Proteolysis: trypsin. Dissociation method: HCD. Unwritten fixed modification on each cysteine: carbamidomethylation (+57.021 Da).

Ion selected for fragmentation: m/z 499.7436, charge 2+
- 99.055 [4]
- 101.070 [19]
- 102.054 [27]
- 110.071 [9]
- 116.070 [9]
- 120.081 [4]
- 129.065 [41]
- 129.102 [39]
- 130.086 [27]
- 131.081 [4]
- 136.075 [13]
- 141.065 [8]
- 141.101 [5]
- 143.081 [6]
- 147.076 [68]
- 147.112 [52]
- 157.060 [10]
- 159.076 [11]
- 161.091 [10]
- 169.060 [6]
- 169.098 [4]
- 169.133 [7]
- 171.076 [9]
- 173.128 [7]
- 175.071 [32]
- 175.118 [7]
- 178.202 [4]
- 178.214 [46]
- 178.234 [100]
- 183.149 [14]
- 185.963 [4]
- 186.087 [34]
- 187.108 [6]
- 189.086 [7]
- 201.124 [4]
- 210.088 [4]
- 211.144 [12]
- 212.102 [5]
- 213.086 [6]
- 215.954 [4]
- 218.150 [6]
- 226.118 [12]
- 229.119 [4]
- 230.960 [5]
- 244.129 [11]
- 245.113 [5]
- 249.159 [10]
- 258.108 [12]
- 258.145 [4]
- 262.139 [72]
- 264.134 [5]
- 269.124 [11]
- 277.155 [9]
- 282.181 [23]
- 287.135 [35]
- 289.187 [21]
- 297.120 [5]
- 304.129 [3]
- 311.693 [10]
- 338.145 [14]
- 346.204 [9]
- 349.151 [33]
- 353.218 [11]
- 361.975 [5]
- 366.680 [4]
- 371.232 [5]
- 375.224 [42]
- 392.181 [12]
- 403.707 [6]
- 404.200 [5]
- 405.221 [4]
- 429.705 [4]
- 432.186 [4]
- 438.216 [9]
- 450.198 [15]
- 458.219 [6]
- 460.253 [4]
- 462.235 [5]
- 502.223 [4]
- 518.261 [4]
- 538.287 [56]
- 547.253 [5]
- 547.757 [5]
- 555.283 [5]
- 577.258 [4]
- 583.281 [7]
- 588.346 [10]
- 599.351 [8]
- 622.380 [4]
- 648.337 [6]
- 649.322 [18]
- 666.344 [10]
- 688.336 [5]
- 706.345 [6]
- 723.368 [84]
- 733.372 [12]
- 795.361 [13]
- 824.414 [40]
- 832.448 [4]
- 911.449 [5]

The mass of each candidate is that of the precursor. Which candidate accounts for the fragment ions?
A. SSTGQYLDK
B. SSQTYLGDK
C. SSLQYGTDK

Which one? A, SSTGQYLDK. Matched b and y ions stand at 9 for A, 5 for B and 6 for C.

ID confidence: 99%
Fragment assignments: 147.112 -> y1; 262.139 -> y2; 375.224 -> y3; 538.287 -> y4; 666.344 -> y5; 723.368 -> y6; 824.414 -> y7; 911.449 -> y8; 175.071 -> b2; 129.102 -> y1-H2O; 130.086 -> y1-NH3; 244.129 -> y2-H2O; 245.113 -> y2-NH3; 648.337 -> y5-H2O; 649.322 -> y5-NH3; 706.345 -> y6-NH3; 403.707 -> y7-H2O²⁺; 404.200 -> y7-NH3²⁺; 157.060 -> b2-H2O; 258.108 -> b3-H2O; 147.076 -> a2; 269.124 -> internal TGQ-H2O; 287.135 -> internal TGQ; 349.151 -> internal GQY; 392.181 -> internal YLD; 450.198 -> internal TGQY; 462.235 -> internal GQYL; 101.070 -> imm Q; 136.075 -> imm Y